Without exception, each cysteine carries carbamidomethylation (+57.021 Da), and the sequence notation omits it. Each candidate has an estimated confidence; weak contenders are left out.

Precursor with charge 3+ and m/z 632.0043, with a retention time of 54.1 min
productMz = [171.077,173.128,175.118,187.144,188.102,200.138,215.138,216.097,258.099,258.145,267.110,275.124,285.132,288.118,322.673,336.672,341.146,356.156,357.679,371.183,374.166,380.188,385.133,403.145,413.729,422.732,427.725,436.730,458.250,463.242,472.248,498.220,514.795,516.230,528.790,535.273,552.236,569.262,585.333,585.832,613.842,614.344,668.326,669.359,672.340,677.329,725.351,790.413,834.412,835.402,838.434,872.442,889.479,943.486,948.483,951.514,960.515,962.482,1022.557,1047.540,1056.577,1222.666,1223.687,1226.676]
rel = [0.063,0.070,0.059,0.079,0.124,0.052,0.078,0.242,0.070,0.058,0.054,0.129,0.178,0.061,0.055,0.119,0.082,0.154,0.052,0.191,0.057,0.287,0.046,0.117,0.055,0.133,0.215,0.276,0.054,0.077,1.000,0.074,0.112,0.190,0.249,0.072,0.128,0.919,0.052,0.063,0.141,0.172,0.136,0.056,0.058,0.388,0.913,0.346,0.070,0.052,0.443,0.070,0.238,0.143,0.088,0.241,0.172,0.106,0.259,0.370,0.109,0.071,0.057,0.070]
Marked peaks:
m/z 175.12: y1 +R
m/z 569.26: y4 +PHC
m/z 285.13: y4 2+
m/z 668.33: y5 +V
m/z 725.35: y6 +G
m/z 838.43: y7 +L
m/z 951.51: y8 +L
m/z 1022.56: y9 +A
m/z 1222.67: y11 +SL
m/z 275.12: b2 +HH
m/z 535.27: b4 +FL
m/z 672.34: b5 +H
m/z 336.67: b5 2+
m/z 380.19: b6 2+ +S
m/z 872.44: b7 +L
m/z 436.73: b7 2+
m/z 943.49: b8 +A
m/z 472.25: b8 2+
m/z 1056.58: b9 +L
m/z 528.79: b9 2+
m/z 585.33: b10 2+ +L
m/z 1226.68: b11 +G
m/z 613.84: b11 2+
m/z 552.24: y4-NH3
m/z 371.18: b6-H2O 2+
m/z 427.73: b7-H2O 2+
m/z 463.24: b8-H2O 2+
m/z 585.83: b10 2+ isotope
m/z 614.34: b11 2+ isotope
Leading candidate: HHFLHSLALLGVPHCR (very strong)
Theoretical neutral mass: 1892.9944 Da
Error: -1.8 ppm
Protein match: Transmembrane protein 256 (TMEM256, Q8N2U0)
Location: 47-62
Observed mass: 1892.991 Da

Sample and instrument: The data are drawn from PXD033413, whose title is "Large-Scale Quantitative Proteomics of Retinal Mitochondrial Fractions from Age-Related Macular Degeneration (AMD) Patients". The sample is from Homo sapiens. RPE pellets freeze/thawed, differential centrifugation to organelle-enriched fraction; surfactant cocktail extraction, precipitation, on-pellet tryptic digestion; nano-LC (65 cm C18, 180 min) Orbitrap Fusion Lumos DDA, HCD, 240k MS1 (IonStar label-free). Experimental condition: material: retinal pigment epithelium, organelle-enriched fraction; clinical group: early AMD (Minnesota Grading System stage 2). Proteins were cut into peptides with trypsin. Instrument = Orbitrap Fusion Lumos.